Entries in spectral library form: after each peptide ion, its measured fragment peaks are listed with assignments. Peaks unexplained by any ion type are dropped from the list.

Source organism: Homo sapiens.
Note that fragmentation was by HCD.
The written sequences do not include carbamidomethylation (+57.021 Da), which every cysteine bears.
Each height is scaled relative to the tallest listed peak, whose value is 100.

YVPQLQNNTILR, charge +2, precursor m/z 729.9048
```
(101.071, 7) [imm. Q]
(136.075, 41) [imm. Y]
(175.119, 15) [y(1)]
(198.123, 14) [internal-PQ-CO]
(226.118, 65) [internal-PQ]
(235.143, 39) [a(2)]
(263.138, 7) [b(2)]
(288.202, 8) [y(2)]
(339.201, 24) [internal-PQL]
(401.285, 4) [y(3)]
(467.259, 5) [internal-PQLQ]
(502.332, 6) [y(4)]
(541.309, 8) [y(9)-H2O++]
(590.327, 23) [y(10)-NH3++]
(598.839, 100) [y(10)++]
(616.379, 7) [y(5)]
(840.465, 4) [y(7)-H2O]
(841.458, 6) [y(7)-NH3]
(858.477, 36) [y(7)]
(971.560, 67) [y(8)]
(1099.616, 13) [y(9)]
(1196.671, 49) [y(10)]
```
Est. probability: 0.99